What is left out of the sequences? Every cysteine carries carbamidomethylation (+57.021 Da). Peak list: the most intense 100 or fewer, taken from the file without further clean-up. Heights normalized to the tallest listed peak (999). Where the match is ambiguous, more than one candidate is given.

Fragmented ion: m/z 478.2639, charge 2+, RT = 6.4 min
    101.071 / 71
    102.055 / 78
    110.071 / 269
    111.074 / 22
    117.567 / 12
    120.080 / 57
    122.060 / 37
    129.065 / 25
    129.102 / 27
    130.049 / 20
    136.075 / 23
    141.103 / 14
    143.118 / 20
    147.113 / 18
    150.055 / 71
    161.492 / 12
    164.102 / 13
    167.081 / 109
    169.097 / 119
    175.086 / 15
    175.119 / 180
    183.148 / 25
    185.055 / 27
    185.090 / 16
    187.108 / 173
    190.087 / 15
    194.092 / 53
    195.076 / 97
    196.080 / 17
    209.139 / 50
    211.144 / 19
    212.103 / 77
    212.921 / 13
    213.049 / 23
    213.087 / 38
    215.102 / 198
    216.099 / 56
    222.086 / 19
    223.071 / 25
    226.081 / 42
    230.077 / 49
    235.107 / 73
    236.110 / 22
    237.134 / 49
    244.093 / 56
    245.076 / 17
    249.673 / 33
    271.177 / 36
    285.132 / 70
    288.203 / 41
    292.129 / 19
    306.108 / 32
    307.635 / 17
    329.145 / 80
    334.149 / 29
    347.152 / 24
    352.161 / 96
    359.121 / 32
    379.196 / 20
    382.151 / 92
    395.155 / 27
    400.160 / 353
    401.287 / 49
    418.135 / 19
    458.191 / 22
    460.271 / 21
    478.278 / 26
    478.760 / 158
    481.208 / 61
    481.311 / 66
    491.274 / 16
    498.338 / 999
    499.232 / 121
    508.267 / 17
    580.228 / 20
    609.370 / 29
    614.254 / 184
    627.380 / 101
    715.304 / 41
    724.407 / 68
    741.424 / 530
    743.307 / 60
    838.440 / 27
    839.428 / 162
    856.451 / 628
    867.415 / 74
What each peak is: 102.055 -> imm. E | 175.119 -> y1 | 183.148 -> int. PI-CO | 187.108 -> a2 | 211.144 -> int. PI | 215.102 -> b2 | 216.099 -> int. NE-CO | 226.081 -> int. NE-H2O | 230.077 -> int. DN | 244.093 -> int. NE | 249.673 -> y4++ | 271.177 -> y2-NH3 | 288.203 -> y2 | 329.145 -> b3 | 359.121 -> int. DNE | 401.287 -> y3 | 458.191 -> b4 | 481.311 -> y4-NH3 | 498.338 -> y4 | 609.370 -> y5-H2O | 627.380 -> y5 | 741.424 -> y6 | 838.440 -> y7-H2O | 839.428 -> y7-NH3 | 856.451 -> y7
Interpretation: VDNEPIIR (prob. 0.99)
PTMs: none
Chemical formula: C41H70N12O14
Cleavages seen: 7 of 7
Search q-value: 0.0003
Precursor neutral mass: 954.513 Da

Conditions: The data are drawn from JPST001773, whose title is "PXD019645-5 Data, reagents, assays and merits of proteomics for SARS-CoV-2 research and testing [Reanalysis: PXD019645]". The protease here was trypsin. Recorded on Orbitrap Fusion Lumos.